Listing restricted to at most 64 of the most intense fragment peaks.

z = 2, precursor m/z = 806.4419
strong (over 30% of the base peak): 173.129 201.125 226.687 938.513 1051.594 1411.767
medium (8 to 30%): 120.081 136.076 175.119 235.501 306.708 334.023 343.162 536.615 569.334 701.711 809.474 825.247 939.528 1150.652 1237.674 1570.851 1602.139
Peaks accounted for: 120.081 (imm F), 173.129 (a2), 175.119 (y1), 201.125 (b2), 809.474 (y6), 938.513 (y7), 1051.594 (y8), 1150.652 (y9), 1237.674 (y10), 1411.767 (y12)
Candidates: {"TVSSSVIEQLFFVR": "99%"}
PTMs: none | Elemental formula: C74H118N18O22 | Precursor mass error: +1.5 ppm | Matched intensity: 56% | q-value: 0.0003 | Observed mass: 1610.869 Da

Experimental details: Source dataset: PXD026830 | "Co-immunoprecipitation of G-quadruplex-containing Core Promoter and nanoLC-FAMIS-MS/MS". The sample is from Homo sapiens. The study asks how G-quadruplex structures in core promoter DNA influence transcription by identifying nuclear proteins that bind a biotin-labeled G4-forming core promoter DNA. Pull-downs with HEK293T nuclear extract were done with or without the G4-stabilizing ligand TMPyP4 (20 µM). The sample: strain: HEK293T; material: nuclear extract; extract: pull-down with biotinylated G4-containing core promoter DNA; treatment: TMPyP4; dose: 20 µM. Digestion was done with trypsin. Note that the data were acquired on Orbitrap Exploris 480 with HCD fragmentation.